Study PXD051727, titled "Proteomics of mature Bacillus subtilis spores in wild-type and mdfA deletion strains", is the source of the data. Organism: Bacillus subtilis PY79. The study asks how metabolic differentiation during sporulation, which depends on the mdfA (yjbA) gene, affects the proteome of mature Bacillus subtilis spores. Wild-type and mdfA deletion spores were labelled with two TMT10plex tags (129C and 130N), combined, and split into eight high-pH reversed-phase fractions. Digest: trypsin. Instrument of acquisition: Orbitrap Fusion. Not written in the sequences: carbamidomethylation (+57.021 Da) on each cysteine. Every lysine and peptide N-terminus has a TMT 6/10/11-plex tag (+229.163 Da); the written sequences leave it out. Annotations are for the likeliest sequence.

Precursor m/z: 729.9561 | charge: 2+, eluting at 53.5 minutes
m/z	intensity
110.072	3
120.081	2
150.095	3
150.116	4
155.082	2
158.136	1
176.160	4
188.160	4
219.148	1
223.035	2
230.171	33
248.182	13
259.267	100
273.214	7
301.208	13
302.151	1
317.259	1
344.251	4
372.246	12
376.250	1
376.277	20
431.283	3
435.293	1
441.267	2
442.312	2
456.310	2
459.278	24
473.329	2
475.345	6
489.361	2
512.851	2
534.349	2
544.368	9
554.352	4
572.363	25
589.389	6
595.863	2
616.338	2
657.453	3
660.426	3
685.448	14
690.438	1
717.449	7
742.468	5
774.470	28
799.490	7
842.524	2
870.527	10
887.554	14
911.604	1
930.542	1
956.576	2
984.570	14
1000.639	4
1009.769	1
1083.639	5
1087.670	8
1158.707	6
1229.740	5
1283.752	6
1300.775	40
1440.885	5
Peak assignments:
whole tag 230.17
a1 273.21
b1 301.21
a2 344.25
b2 372.25
y1 376.28
a3 431.28
b3-H2O 441.27
b3 459.28
y2 475.35
a4 544.37
b4-H2O 554.35
b4 572.36
y3 589.39
a5 657.45
y4 660.43
b5 685.45
y5 717.45
b6 742.47
y6 774.47
b7 799.49
b8 870.53
y7 887.55
a9 956.58
b9 984.57
y8 1000.64
b10 1083.64
y9 1087.67
y10 1158.71
Candidate peptides:
- AASLIGGANVK	very high, 99%
PTMs: only the fixed ones | Mass error: +0.3 ppm | Matched intensity: 57% | Cleavages seen: 10 of 10 | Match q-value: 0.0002 | Protein match: Probable ATP-dependent RNA helicase YfmL (yfmL, O34750) | Position in protein: 103-113